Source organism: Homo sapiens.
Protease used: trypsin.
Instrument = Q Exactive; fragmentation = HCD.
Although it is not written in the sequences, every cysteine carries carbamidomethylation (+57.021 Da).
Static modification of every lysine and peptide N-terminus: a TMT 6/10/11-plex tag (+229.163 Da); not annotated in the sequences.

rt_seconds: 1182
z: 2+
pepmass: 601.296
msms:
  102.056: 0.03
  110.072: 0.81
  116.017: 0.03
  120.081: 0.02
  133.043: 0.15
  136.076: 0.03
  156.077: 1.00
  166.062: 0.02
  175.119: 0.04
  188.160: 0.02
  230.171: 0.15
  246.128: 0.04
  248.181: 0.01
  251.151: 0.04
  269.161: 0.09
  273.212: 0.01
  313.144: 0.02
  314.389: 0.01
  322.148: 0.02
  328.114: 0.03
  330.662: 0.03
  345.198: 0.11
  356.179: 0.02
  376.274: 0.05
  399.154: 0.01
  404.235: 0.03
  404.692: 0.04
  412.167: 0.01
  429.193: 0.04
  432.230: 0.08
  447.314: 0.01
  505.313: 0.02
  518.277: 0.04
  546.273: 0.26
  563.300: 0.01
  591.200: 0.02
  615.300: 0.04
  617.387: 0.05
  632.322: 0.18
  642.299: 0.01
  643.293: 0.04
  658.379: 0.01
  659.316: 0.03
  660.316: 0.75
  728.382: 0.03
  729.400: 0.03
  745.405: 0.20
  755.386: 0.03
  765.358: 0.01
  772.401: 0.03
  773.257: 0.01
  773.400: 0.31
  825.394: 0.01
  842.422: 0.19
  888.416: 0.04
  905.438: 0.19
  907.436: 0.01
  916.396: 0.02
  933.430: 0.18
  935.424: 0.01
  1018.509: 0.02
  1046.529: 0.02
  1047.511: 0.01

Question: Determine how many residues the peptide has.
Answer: The peptide is 8 residues long.

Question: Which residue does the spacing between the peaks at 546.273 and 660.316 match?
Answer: Here the gap is 114.043, a match for asparagine (N) with its residue mass of 114.043.

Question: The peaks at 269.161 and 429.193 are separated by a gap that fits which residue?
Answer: The residue matching the gap of 160.032 is cysteine (C) with carbamidomethylation, residue mass 160.031.

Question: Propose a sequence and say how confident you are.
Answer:
1. DSNNLCLH 0.99

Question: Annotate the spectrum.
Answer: y1 (156.077) | y2 (269.161) | y3 (429.193) | b1 (345.198) | b2 (432.230) | b3 (546.273) | b4 (660.316) | b5 (773.400) | b6 (933.430) | y2-H2O (251.151) | b4-NH3 (643.293) | b5-H2O (755.386) | b6-NH3 (916.396) | a2 (404.235) | a3 (518.277) | a4 (632.322) | a5 (745.405) | a6 (905.438) | immonium H (110.072) | immonium C(cam) (133.043) | cleaved tag (230.171)

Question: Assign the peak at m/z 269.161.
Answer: m/z: 269.161 | Ion: y2 | Description: the last 2 residues (LH), charge 1+

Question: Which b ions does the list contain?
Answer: b1, b2, b3, b4, b5 and b6.

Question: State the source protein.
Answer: Galectin-1 (LGALS1, P09382), residues 38 to 45.